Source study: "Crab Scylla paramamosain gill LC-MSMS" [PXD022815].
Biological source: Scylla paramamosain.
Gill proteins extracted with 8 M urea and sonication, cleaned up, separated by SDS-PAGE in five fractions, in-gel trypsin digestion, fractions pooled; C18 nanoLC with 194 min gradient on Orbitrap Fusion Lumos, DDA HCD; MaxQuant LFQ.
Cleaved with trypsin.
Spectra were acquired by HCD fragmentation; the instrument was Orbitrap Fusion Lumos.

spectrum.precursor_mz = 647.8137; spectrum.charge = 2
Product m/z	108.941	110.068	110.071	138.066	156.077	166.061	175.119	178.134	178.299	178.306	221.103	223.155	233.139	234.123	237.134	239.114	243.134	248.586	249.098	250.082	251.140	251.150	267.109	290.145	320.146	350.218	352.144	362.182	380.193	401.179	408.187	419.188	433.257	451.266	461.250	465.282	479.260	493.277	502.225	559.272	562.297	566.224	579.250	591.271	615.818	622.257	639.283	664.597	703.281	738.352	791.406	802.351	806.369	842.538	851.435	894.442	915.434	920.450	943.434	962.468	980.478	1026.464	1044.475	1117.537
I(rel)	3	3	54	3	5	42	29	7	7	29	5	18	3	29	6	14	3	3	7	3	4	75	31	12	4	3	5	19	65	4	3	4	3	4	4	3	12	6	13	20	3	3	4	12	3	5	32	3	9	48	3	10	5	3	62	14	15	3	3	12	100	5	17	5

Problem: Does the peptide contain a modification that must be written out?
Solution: Yes. Modification entry: oxidation on M7.

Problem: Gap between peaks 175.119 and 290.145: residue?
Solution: A difference of 115.026 is observed; it matches aspartate (D), residue mass 115.027.

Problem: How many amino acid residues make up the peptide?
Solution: Its length is 10 residues.

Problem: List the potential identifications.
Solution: IHEIVHM[Oxidation]EDR (0.99)

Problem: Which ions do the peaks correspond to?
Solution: 175.119 y1 +R, 290.145 y2 +D, 419.188 y3 +E, 566.224 y4 +M[Oxidation], 703.281 y5 +H, 352.144 y5++, 802.351 y6 +V, 915.434 y7 +I, 1044.475 y8 +E, 591.271 y9++ +H, 251.150 b2 +IH, 380.193 b3 +E, 493.277 b4 +I, 401.179 y3-H2O, 502.225 y4-CH4SO, 639.283 y5-CH4SO, 320.146 y5-CH4SO++, 738.352 y6-CH4SO, 851.435 y7-CH4SO, 980.478 y8-CH4SO, 1026.464 y8-H2O, 1117.537 y9-CH4SO, 559.272 y9-CH4SO++, 233.139 b2-H2O, 362.182 b3-H2O, 223.155 a2, 465.282 a4, 615.818 p-CH4SO++, 350.218 internal IVH, 479.260 internal HEIV, 110.071 imm H

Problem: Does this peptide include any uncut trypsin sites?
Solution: No missed cleavages.